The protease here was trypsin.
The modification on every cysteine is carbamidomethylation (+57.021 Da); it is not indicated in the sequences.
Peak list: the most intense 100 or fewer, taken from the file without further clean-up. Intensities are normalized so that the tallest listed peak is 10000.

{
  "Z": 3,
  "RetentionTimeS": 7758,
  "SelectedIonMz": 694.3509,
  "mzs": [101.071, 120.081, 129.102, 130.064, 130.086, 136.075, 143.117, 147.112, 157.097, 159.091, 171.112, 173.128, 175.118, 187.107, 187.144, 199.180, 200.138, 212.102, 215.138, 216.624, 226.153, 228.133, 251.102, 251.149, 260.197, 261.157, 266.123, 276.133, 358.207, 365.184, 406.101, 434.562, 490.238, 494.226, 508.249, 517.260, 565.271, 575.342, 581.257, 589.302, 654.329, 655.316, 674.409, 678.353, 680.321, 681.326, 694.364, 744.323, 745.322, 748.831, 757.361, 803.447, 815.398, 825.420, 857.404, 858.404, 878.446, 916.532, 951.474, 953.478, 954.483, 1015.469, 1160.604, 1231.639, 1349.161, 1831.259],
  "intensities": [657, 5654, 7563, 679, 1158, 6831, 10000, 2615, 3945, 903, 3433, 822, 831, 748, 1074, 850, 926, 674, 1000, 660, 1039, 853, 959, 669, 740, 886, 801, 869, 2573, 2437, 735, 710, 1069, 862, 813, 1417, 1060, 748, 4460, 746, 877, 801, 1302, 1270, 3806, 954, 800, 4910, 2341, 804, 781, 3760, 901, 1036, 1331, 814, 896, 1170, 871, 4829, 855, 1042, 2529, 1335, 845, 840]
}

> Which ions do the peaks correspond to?
y1 +K (147.112) | y3 +AM(ox) (365.184) | y4 +E (494.226) | y5 +S (581.257) | y6 +Y (744.323) | y7 +I (857.404) | y9 +GT (1015.469) | b2 +GI (171.112) | b6 (565.271) | b7 +I (678.353) | b8 +F (825.420) | b9 +Q (953.478) | y1-18 (129.102) | y1-17 (130.086) | y5-64 (517.260) | y6-64 (680.321) | y9-64 (951.474) | a2 (143.117) | internal-TI-28 (187.144) | internal-TI (215.138) | internal-YS (251.102) | internal-HI (251.149) | internal-IF (261.157) | internal-AGH (266.123) | internal-FQ (276.133) | immonium Q (101.071) | immonium F (120.081) | immonium Y (136.075) | y6-64 isotope (681.326) | y6 isotope (745.322) | y7 isotope (858.404) | b9 isotope (954.483)

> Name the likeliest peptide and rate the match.
GIEAGHIFQLGTIYSEAM(ox)K
Probability correct: 98%

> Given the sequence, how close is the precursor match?
Calculation gives m/z 694.3506, hence an error of +0.5 ppm.